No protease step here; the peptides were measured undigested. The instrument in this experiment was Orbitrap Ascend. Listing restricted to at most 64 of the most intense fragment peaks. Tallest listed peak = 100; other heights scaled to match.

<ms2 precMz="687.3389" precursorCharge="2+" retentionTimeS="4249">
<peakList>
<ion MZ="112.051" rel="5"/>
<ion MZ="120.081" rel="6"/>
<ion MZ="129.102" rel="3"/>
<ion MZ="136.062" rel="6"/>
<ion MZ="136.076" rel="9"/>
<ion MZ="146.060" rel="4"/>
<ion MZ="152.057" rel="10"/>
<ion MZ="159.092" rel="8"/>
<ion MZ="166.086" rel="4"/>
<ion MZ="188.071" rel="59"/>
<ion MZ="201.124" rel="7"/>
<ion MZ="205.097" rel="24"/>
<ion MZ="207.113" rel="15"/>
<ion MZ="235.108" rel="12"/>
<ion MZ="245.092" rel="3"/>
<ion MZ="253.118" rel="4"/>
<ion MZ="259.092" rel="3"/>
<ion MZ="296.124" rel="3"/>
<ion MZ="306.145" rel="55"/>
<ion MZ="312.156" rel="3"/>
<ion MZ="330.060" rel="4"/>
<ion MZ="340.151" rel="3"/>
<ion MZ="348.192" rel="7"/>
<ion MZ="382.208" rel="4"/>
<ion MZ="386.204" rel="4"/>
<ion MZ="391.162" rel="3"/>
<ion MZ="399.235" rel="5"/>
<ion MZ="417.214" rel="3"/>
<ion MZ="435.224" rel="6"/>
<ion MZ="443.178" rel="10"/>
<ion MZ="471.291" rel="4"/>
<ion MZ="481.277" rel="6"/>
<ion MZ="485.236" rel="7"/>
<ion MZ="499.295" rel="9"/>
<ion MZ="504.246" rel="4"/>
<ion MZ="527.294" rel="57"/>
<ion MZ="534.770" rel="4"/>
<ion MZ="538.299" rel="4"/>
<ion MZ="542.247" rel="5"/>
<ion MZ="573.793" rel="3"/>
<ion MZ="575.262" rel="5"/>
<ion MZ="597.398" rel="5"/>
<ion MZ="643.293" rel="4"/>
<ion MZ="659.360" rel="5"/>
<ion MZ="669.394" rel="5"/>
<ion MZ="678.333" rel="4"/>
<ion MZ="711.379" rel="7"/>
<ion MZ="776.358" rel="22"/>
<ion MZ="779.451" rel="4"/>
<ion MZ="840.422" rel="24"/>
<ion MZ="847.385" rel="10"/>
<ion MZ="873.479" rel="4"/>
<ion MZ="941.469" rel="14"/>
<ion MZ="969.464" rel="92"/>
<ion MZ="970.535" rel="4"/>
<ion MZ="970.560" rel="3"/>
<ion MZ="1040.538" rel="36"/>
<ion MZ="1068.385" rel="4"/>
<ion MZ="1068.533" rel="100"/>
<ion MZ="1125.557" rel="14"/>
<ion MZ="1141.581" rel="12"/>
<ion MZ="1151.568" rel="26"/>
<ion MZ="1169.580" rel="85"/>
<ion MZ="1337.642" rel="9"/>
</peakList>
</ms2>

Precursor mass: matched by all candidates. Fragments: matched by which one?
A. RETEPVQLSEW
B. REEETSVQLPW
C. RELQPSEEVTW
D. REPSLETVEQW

RELQPSEEVTW, option C. Matched b and y ion counts: 4 for A, 2 for B, 12 for C and 2 for D.

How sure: 0.99
Explained peaks: y1 (205.10); y2 (306.15); y7 (847.39); b3 (399.24); b4 (527.29); b6 (711.38); b7 (840.42); b8 (969.46); b8^2 (485.24); b9 (1068.53); b9^2 (534.77); b10 (1169.58); b3-NH3 (382.21); b10-H2O (1151.57); a8 (941.47); a9 (1040.54); a10 (1141.58); p-H2O^2 (678.33); internal-VT (201.12); internal-EE (259.09); internal-PSEE (443.18); internal-PSEEV (542.25); internal-PSEEVT (643.29); W immonium (159.09)